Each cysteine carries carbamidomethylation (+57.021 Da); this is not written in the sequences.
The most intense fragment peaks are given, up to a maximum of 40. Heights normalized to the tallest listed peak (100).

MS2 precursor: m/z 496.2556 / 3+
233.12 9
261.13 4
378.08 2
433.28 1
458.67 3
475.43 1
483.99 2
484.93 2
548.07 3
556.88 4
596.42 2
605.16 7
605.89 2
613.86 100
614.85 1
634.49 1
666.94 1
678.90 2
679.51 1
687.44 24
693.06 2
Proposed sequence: LFNQNDSVK[Label:13C(6)15N(2)]YDK[Label:13C(6)15N(2)]
Match probability: 99%
Modifications: a heavy SILAC label on K9 and a heavy SILAC label on K12
Chemical formula: C53[13C]12H99N13[15N]4O22
Calculated monoisotopic mass: 1485.7435 Da
Precursor mass error: +1.0 ppm
Cleavages seen: 3 of 11
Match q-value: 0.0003
Neutral mass: 1485.745 Da
Assignments:
* 233.12 = a2
* 261.13 = b2
* 458.67 = y11+++
* 548.07 = y9-H2O++
* 556.88 = y9++
* 613.86 = y10++
* 687.44 = y11++

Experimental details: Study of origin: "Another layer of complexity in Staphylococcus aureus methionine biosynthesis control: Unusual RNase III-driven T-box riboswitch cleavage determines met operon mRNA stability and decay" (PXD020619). Origin (species): Staphylococcus aureus subsp. aureus str. Newman. For digestion, trypsin was used. The fragments were produced by CID. Fragments were measured at unit resolution, so match them within 0.5 m/z.